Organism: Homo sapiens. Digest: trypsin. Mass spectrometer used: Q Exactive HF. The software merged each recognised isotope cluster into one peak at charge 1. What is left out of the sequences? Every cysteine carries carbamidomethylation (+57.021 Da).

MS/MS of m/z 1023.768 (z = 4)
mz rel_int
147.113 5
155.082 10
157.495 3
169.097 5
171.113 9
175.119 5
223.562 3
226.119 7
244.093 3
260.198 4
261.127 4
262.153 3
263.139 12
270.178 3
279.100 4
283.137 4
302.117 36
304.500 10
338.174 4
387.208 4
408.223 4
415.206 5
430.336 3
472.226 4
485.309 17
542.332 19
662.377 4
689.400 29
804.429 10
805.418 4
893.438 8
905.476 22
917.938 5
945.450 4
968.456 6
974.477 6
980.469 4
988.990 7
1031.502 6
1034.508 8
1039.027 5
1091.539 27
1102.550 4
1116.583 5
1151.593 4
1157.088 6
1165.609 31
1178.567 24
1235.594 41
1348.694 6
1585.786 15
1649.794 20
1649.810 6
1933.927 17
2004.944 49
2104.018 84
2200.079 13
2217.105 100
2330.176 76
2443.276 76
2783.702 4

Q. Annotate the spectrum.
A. y1 (147.113), int(PG) (155.082), b2 (171.113), int(PQ) (226.119), int(GEG) (244.093), y2 (260.198), int(M[Oxidation]L) (261.127), b3 (270.178), int(PGM[Oxidation]) (302.117), int(PGM[Oxidation]LG) (472.226), y4 (485.309), y5 (542.332), y6 (689.400), y7 (804.429), y8 (905.476), y9 (1034.508), y10 (1091.539), b22-NH3++ (1157.088), b22++ (1165.609), y11 (1178.567), y12 (1235.594), y13 (1348.694), b31-NH3++ (1585.786), y16 (1649.794), b18 (1933.927), b19 (2004.944), b20 (2104.018), b21-NH3 (2200.079), b21 (2217.105), b22 (2330.176), b23 (2443.276)

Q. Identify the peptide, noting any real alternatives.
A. VAVNGVQLHYQQTGEGDHAVLLLPGM[Oxidation]LGSGETDFGPQLK (0.95)

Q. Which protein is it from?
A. Serine hydrolase BPHL (BPHL, Q86WA6), residues 44 to 82.

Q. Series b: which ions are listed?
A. b2, b3, b18, b19, b20, b21, b22 and b23.